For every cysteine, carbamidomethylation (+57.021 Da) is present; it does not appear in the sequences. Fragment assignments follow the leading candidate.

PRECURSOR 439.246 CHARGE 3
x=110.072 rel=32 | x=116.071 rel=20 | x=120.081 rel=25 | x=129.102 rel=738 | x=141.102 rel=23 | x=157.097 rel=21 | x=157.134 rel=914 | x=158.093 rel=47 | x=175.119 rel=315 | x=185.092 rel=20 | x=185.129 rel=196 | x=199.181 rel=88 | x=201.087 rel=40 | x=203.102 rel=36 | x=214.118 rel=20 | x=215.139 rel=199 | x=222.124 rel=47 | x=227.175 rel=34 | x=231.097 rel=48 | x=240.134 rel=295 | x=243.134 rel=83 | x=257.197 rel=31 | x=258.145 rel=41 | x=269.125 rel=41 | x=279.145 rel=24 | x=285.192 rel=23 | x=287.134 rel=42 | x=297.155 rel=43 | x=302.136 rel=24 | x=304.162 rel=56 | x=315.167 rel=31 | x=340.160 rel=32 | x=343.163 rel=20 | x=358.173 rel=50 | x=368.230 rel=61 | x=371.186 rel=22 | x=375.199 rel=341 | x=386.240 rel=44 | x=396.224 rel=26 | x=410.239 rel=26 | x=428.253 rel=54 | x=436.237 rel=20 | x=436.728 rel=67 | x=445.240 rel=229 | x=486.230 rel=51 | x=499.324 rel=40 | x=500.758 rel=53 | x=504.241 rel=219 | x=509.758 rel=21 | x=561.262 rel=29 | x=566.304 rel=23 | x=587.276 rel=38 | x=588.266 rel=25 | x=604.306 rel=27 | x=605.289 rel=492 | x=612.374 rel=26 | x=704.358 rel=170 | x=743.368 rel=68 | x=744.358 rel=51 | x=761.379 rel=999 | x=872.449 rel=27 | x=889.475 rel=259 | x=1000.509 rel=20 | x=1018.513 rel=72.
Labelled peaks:
- y1, 175.12
- y2, 304.16
- y3, 375.20
- y4, 504.24
- y5, 605.29
- y6, 704.36
- y7, 761.38
- y8, 889.48
- y8++, 445.24
- y9, 1018.51
- y9++, 509.76
- y10++, 566.30
- b2, 185.13
- b6, 612.37
- y1-NH3, 158.09
- y2-NH3, 287.13
- y3-NH3, 358.17
- y4-H2O, 486.23
- y5-H2O, 587.28
- y5-NH3, 588.27
- y7-H2O, 743.37
- y7-NH3, 744.36
- y8-NH3, 872.45
- y8-H2O++, 436.24
- y8-NH3++, 436.73
- y9-H2O, 1000.51
- y9-H2O++, 500.76
- a2, 157.13
- internal GV-CO, 129.10
- internal GV, 157.10
- internal LL-CO, 199.18
- internal EA, 201.09
- internal TE-CO, 203.10
- internal LE-CO, 215.14
- internal LL, 227.18
- internal TE, 231.10
- internal EK-H2O, 240.13
- internal LE, 243.13
- internal EK, 258.15
- internal KGV, 285.19
- internal EKG-H2O, 297.16
- internal TEA, 302.14
- internal EKG, 315.17
- internal KGVT, 386.24
- internal LEKG, 428.25
Suggested sequence: ALLEKGVTEAER 99%
Molecular formula: C56H98N16O20
Intensity explained: 92%
Cleavages seen: 10 of 11
Stretches of unproven order: A1-L2

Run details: Conditions of this sample: run type: standard. The technique used to fragment the peptides was HCD. Source: synthetic peptides.